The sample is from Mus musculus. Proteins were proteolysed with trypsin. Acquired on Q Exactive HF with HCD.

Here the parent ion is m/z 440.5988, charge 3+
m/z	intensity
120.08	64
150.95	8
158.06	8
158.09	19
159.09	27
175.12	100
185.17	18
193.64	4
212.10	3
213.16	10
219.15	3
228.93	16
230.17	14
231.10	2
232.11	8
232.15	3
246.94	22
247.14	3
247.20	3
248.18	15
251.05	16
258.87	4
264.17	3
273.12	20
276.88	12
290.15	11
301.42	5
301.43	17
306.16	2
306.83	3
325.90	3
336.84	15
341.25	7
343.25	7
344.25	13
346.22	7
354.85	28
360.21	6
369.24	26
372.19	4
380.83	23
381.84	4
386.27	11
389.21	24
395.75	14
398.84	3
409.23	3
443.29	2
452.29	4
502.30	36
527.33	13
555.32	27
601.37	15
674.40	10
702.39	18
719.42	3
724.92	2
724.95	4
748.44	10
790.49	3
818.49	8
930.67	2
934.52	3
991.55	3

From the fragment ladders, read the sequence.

At charge 3+, a precursor m/z of 440.5988 gives a neutral mass of 1318.775 Da.

y series (read from the C-terminus; start 19.018, water plus a proton):
y1 175.12: +156.10 = R
y2 290.15: +115.03 = D
y3 389.21: +99.06 = V
y4 502.30: +113.09 = L/I
y5 601.37: +99.07 = V
y6 748.44: +147.07 = F
y7 934.52: +186.08 = W
Between the last y ion and the whole peptide (MH+): 385.26 = R with the terminal +229.16

b ladder from the N-terminus, baseline proton = 1.007:
b1 386.27: +385.26 = R with the terminal +229.16
b3 719.42: +333.15 = a mass that would fit F + W
b4 818.49: +99.07 = V

Matched peptide: [TMT6plex]-RWFVLVDR. Calculated mass: 1318.771 Da. The masses do not tell L from I, so that choice is not read from the ladders.

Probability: 99%
Interpreted peaks:
mz,ion
175.12,y1
290.15,y2
389.21,y3
502.30,y4
601.37,y5
748.44,y6
934.52,y7
386.27,b1
193.64,b1++
719.42,b3
360.21,b3++
818.49,b4
158.09,y1-NH3
273.12,y2-NH3
372.19,y3-NH3
555.32,b2-NH3
702.39,b3-NH3
790.49,a4
185.17,int. VL-CO
213.16,int. VL
219.15,int. FV-CO
247.14,int. FV
120.08,Imm-F
159.09,Imm-W
230.17,cleaved tag